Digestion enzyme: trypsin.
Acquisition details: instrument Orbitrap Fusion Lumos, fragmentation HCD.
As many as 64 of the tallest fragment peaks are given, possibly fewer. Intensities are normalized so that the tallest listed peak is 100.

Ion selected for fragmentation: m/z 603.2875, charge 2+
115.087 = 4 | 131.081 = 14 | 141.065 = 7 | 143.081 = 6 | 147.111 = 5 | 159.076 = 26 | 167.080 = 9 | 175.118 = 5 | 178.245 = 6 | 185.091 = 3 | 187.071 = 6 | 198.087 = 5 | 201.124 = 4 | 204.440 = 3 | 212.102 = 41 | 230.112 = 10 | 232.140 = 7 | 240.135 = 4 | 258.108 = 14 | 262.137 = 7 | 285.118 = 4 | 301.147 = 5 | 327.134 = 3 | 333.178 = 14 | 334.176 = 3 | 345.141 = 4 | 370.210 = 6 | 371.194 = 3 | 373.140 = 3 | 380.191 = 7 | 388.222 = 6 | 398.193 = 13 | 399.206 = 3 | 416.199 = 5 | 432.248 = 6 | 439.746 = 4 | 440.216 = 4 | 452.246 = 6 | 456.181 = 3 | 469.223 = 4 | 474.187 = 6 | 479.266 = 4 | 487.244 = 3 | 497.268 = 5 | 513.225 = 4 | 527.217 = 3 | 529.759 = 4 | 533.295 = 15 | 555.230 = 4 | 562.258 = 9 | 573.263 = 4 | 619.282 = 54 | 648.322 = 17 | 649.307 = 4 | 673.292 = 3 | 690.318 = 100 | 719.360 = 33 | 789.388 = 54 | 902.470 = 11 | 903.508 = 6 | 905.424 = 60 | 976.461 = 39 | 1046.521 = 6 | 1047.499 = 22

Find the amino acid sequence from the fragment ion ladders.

The precursor ion at m/z 603.2875 carries charge 2+, so its neutral mass is 1204.560 Da.

y ions, from the C-terminus, starting at water plus a proton (19.018):
y1 147.111: +128.093 = K
y2 262.137: +115.026 = D
y3 333.178: +71.041 = A
y4 432.248: +99.070 = V
y5 533.295: +101.047 = T
y6 648.322: +115.027 = D
y7 719.360: +71.038 = A
y(n) 905.424: +186.064 = a gap, perhaps W, or A + D, or E + G
y(n) 976.461: +71.037 = A
y(n) 1047.499: +71.038 = A
Going from the last y ion to the whole peptide (MH+): 158.07 = a gap, perhaps A + S, or G + T

We read the b series from the N-terminus, starting from a proton (1.007):
b2 159.076: +158.069 = a gap, perhaps A + S, or G + T
b3 230.112: +71.036 = A

Partial sequence: [158.069]AA[186.064]ADTVADK.

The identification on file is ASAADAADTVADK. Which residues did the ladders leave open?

158.069: AS, 158.069 by calculation
186.064: DA, 186.064 by calculation
Total: 1204.557 Da calculated, 1204.560 Da from the precursor.

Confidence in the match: firm, 99%
What each peak is: {"int AA-CO": 115.09, "a2": 131.08, "b2-H2O": 141.07, "int AA": 143.08, "y1": 147.11, "b2": 159.08, "int AD": 187.07, "int TV": 201.12, "b3-H2O": 212.10, "b3": 230.11, "int AAD": 258.11, "y2": 262.14, "y3": 333.18, "int SAAD": 345.14, "y4": 432.25, "y5": 533.30, "y6": 648.32, "y7": 719.36, "y9": 905.42, "y10": 976.46, "y11": 1047.50}
Likely co-fragmented peptide: GTGSLVAGGSGEGR, 2+, precursor 602.80. Ions: y1 175.12, y2 232.14, y6 562.26, y7 619.28, y8 690.32, y9 789.39, y10 902.47, y12 1046.52